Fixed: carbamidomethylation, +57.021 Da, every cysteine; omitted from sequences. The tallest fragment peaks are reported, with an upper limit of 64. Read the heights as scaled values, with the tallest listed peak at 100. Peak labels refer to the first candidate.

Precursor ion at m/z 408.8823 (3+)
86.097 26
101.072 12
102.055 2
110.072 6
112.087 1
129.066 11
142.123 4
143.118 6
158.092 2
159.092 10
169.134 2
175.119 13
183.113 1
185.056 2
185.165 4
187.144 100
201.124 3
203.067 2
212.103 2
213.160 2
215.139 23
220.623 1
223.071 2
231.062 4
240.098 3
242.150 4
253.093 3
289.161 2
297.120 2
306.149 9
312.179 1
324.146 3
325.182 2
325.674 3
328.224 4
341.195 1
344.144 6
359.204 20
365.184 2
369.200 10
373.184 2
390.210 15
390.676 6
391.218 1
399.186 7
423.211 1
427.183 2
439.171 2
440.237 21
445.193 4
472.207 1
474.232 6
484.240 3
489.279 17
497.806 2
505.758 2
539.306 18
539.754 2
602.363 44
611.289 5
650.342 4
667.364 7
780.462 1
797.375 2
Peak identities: y1 +R (175.119); y2 +H (312.179); y3 +G (369.200); y4 +A (440.237); y4 2+ (220.623); y5 +V (539.306); y6 +Q (667.364); y9 2+ +DDL (505.758); b2 +TI (215.139); b4 +DD (445.193); y1-NH3 (158.092); y4-NH3 (423.211); y6-NH3 (650.342); y6-NH3 2+ (325.674); b4-H2O (427.183); a2 (187.144); internal AG (129.066); internal DD-CO (203.067); internal DD (231.062); internal LQ (242.150); internal IDD (344.144); internal DDLQ (472.207); immonium L/I (86.097); immonium Q (101.072); immonium H (110.072); immonium R-NH3 (112.087)
Best candidate: TIDDLQVAGHR
Posterior probability: 99%
PTMs: none; Monoisotopic mass: 1223.6258 Da; Precursor mass error: -0.6 ppm; Explained intensity: 58%; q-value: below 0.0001; Protein: Phosphoglycerate kinase (pgk, Q0RH06); Species: Frankia alni; Precursor neutral mass: 1223.625 Da; Residues whose order the peaks leave open: T1-I2

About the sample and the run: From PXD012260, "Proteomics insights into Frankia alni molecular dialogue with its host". The analysed material came from Frankia alni ACN14a. The proteins were cleaved with trypsin. Instrument: Q Exactive.